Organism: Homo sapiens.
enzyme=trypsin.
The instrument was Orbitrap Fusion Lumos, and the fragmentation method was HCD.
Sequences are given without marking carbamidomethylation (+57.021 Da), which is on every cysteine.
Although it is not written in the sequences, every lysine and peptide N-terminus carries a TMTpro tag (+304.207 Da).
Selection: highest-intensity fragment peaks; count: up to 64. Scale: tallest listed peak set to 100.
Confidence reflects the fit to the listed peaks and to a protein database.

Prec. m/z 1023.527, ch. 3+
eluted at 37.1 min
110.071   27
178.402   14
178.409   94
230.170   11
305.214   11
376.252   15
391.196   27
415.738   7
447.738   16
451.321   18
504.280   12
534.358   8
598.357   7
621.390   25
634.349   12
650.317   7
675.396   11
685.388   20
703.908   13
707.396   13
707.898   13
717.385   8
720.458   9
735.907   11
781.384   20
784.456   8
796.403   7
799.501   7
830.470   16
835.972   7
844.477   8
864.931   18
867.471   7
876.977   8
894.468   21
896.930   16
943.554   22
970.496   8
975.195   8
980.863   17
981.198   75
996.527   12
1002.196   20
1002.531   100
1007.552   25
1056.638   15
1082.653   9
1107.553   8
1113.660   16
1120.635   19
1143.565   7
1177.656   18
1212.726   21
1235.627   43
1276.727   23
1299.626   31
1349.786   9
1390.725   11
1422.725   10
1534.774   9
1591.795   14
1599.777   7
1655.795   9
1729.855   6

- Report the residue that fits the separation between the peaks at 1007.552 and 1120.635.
  A gap of 113.083 fits leucine or isoleucine (L/I), residue mass 113.084.

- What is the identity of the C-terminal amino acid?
  The residue is lysine (K).

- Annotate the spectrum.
  y1 451.321 | y2 598.357 | y3 685.388 | y4 784.456 | y8 1299.626 | y8²⁺ 650.317 | y12 1655.795 | y13²⁺ 896.930 | b1 376.252 | b4 634.349 | b5 781.384 | b6 894.468 | b7 1007.552 | b8 1120.635 | b9 1177.656 | b10 1276.727 | b11²⁺ 707.396 | b12²⁺ 735.907 | y2-CH4SO 534.358 | y3-CH4SO 621.390 | y4-CH4SO 720.458 | y8-CH4SO 1235.627 | y11-CH4SO 1534.774 | y12-CH4SO 1591.795 | y13-CH4SO²⁺ 864.931 | b5-CH4SO 717.385 | b6-CH4SO 830.470 | b7-CH4SO 943.554 | b8-CH4SO 1056.638 | b9-CH4SO 1113.660 | b10-CH4SO 1212.726 | b11-CH4SO 1349.786 | parent-CH4SO³⁺ 1002.196 | immonium H 110.071 | intact tag 305.214 | b11²⁺ M+1 707.898

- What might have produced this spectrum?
  AGSNM(+15.99)LLIGVHGPTTPCEEVSM(+15.99)K (secure, 99%)

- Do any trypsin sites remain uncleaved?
  None.

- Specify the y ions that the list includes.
  y1, y2, y3, y4, y8, y12 and y13.

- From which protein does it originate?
  Filamin-B (FLNB, O75369), residues 2540 to 2562.